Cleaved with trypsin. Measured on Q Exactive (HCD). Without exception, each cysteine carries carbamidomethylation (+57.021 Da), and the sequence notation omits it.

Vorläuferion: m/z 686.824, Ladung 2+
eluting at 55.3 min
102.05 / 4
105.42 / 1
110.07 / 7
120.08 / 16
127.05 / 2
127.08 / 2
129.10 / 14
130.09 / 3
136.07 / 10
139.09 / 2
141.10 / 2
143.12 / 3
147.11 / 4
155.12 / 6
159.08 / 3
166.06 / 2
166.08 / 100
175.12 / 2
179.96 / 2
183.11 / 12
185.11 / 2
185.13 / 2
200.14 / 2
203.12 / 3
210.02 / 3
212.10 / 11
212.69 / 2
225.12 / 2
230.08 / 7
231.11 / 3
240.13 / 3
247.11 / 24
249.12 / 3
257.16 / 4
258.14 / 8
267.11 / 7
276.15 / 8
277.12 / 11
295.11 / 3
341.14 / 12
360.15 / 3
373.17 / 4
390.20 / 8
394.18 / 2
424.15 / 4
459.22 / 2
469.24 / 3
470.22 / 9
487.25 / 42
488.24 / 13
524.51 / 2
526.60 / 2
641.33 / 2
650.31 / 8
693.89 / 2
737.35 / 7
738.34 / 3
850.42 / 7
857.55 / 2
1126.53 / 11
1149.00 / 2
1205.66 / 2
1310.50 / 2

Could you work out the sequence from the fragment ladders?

A precursor at m/z 686.824 with charge 2+ means a neutral mass of 1371.633 Da.

Series: y; read from: C-terminus; start: water plus a proton (19.018):
y1 147.11: +128.09 = K
y2 276.15: +129.04 = E
y3 390.20: +114.05 = N
y4 487.25: +97.05 = P
y5 650.31: +163.06 = Y
y6 737.35: +87.04 = S
y7 850.42: +113.07 = L/I
y9 1126.53: +276.11 = a gap, perhaps E + F
From the last y ion to the intact peptide (MH+): 246.11 = a gap, perhaps M(+15.99) + V

b series, N-terminal end first, starting from the mass of a proton (1.007):
b2 247.11: +246.10 = a gap, perhaps M(+15.99) + V
b3 394.18: +147.07 = F

b 394.18 plus y 850.42 differs from the neutral mass plus two protons by 129.05 = E

The steps fix {246.10}FELSYPNEK, where a mass stands for residues that they leave open. L = Leu or Ile.

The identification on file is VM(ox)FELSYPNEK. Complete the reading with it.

The gap of 246.10 is VM(ox), calculated 246.104.
The peptide's calculated mass is 1371.638 Da.

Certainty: firm, 99%
Marked peaks: y1 = 147.11; y2 = 276.15; y3 = 390.20; y4 = 487.25; y5 = 650.31; y6 = 737.35; y7 = 850.42; y9 = 1126.53; b2 = 247.11; b3 = 394.18; y1-H2O = 129.10; y1-NH3 = 130.09; y2-H2O = 258.14; y3-NH3 = 373.17; y4-H2O = 469.24; y4-NH3 = 470.22; b2-CH4SO = 183.11; b4-CH4SO = 459.22; internal PNE = 341.14; internal M(ox)FE = 424.15; E immonium = 102.05; F immonium = 120.08; Y immonium = 136.07